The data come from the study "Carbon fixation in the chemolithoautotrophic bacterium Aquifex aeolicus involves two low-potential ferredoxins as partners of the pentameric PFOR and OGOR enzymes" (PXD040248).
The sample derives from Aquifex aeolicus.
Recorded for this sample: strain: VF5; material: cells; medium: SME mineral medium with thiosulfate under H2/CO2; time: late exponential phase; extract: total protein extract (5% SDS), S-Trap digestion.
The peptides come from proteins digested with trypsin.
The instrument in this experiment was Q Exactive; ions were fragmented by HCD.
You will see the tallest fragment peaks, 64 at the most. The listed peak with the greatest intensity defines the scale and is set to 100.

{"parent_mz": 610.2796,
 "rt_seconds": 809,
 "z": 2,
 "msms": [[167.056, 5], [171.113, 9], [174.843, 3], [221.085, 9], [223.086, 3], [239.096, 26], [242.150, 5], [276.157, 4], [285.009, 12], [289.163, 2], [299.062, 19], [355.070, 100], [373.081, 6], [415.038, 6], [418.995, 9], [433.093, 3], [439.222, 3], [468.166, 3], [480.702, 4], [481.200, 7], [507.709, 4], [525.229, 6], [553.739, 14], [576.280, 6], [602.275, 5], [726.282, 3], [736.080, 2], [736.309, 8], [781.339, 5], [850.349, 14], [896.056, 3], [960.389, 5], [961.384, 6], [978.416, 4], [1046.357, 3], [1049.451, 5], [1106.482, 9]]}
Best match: LGAQNC[Carbamidomethyl]HYEK
How sure: 0.99
Lower-ranked matches: none found
Modified residues: carbamidomethylation on C6
Calculated mass: 1218.5452 Da
Error: -0.4 ppm
Intensity explained: 33%
Cleavages seen: 8 of 9
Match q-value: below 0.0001
Source protein: Triosephosphate isomerase (tpiA, O66686)
Protein positions: 60-69
Species: Aquifex aeolicus
Precursor neutral mass: 1218.545 Da
Peaks accounted for: 171.11 b2, 242.15 b3, 276.16 y2, 439.22 y3, 480.70 y7-H2O(2+), 481.20 y7-NH3(2+), 525.23 y8(2+), 553.74 y9(2+), 576.28 y4, 736.31 y5, 781.34 b7, 850.35 y6, 960.39 y7-H2O, 961.38 y7-NH3, 978.42 y7, 1049.45 y8, 1106.48 y9